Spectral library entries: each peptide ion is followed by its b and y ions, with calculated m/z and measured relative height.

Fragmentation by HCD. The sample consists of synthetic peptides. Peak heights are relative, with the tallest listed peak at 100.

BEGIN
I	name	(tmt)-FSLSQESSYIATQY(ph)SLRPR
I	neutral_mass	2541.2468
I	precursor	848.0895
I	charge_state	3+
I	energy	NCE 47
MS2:
175.119[32] y1
272.172[51] y2
314.698[7] y5^2
377.239[42] b1
428.273[4] y3
464.271[100] b2
577.355[91] b3
628.389[6] y5
664.387[67] b4
792.445[48] b5
811.390[6] y13^2
871.419[7] y6
921.488[27] b6
1008.520[17] b7
1083.515[5] y18^2
1095.552[14] b8
1100.525[7] y8
1171.562[5] y9
END

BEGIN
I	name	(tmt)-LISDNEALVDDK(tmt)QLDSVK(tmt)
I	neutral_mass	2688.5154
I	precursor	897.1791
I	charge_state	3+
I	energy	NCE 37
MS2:
343.254[81] b1
376.276[62] y1
456.338[48] b2
475.344[11] y2
543.370[16] b3
562.376[97] y3
638.405[100] y7^2
658.397[62] b4
677.403[24] y4
695.919[58] y8^2
753.432[12] y9^2
772.440[15] b5
790.487[20] y5
802.967[11] y10^2
859.509[8] y11^2
886.496[8] b12^2
895.027[15] y12^2
901.483[27] b6
918.546[10] y6
950.525[14] b13^2
959.549[3] y13^2
972.520[31] b7
1007.067[5] b14^2
1016.570[19] y14^2
1064.581[29] b15^2
1074.083[5] y15^2
1085.604[19] b8
1108.097[5] b16^2
1117.599[16] y16^2
1157.631[4] b17^2
1174.141[11] y17^2
1184.672[10] b9
1275.804[5] y7
1299.699[15] b10
1390.831[2] y8
1414.726[9] b11
1505.858[4] y9
END

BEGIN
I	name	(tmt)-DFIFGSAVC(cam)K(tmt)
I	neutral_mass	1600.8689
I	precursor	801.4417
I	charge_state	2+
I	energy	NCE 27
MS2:
345.197[68] b1
376.276[29] y1
492.266[60] b2
536.306[54] y2
605.350[100] b3
635.375[25] y3
706.412[20] y4
752.418[51] b4
793.444[29] y5
809.440[17] b5
850.465[69] y6
896.472[17] b6
967.509[20] b7
997.534[87] y7
1066.577[24] b8
1110.618[22] y8
1226.608[7] b9
1257.686[23] y9
END

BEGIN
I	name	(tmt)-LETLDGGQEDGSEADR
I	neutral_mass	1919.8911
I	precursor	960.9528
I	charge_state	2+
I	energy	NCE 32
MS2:
175.119[47] y1
290.146[2] y2
343.254[24] b1
361.183[14] y3
472.297[32] b2
490.226[3] y4
573.345[19] b3
577.258[2] y5
634.279[100] y6
686.429[15] b4
749.306[15] y7
801.456[78] b5
858.477[7] b6
878.349[4] y8
915.498[7] b7
1006.407[2] y9
1043.557[11] b8
1063.429[4] y10
1120.450[72] y11
1172.600[10] b9
1235.477[13] y12
1287.627[41] b10
1344.648[3] b11
1348.561[7] y13
1449.609[13] y14
1560.723[7] b13
1578.651[11] y15
1746.787[10] b15
END

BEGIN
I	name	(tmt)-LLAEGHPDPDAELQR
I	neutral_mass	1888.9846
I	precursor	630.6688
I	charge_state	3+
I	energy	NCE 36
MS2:
175.119[8] y1
343.254[10] b1
414.714[14] y7^2
416.262[7] y3
425.753[14] b6^2
456.338[14] b2
472.228[2] y8^2
520.754[4] y9^2
527.375[16] b3
531.793[28] b8^2
545.304[3] y4
616.341[29] y5
637.833[4] b10^2
656.418[26] b4
673.351[2] b11^2
713.440[71] b5
731.368[10] y6
737.872[7] b12^2
828.421[100] y7
850.498[14] b6
943.448[9] y8
1040.501[28] y9
1062.578[1] b8
END

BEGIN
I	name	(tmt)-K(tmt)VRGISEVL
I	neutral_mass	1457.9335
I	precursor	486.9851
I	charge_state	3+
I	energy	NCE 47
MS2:
132.102[100] y1
231.170[25] y2
294.218[24] b1^2
343.752[24] b2^2
421.802[25] b3^2
450.313[41] b4^2
506.855[24] b5^2
550.371[32] b6^2
587.428[15] b1
614.893[23] b7^2
899.619[8] b4
END

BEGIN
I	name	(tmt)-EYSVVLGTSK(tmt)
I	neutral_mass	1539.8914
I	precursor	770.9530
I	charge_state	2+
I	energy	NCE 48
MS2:
359.213[100] b1
376.276[21] y1
463.308[16] y2
522.276[48] b2
564.355[8] y3
609.308[90] b3
621.377[19] y4
708.377[37] b4
734.461[10] y5
807.445[16] b5
833.529[4] y6
920.529[3] b6
977.551[2] b7
1019.630[1] y8
END